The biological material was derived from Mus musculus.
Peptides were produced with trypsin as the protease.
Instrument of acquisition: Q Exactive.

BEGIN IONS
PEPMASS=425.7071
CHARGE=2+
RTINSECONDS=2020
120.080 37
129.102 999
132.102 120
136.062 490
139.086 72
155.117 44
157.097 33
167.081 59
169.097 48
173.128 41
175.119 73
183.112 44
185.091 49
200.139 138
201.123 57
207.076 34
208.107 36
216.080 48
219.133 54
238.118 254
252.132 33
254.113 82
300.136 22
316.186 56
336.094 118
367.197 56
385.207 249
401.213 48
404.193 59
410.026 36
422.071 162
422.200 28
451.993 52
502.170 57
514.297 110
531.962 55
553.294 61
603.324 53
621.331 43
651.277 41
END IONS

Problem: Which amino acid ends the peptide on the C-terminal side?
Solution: Residue: leucine or isoleucine (L/I).

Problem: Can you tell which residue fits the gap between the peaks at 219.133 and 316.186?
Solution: A difference of 97.053 is observed; it matches proline (P), residue mass 97.053.

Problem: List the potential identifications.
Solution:
* AKPAS(ph)PSL	near certain

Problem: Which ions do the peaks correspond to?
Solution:
  132.10 y1
  219.13 y2
  316.19 y3
  651.28 y6
  200.14 b2
  201.12 y2-H2O
  385.21 y4-H3PO4
  553.29 y6-H3PO4
  183.11 b2-NH3
  621.33 b7-H3PO4
  336.09 internal-PAS(ph)

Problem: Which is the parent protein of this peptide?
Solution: Protein bicaudal D homolog 2 (Bicd2, Q921C5), residues 813 to 820.

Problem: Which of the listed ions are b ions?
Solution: b2.

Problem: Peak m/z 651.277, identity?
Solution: That peak, m/z 651.277, is y6: the last 6 residues (PASPSL), charge 1+.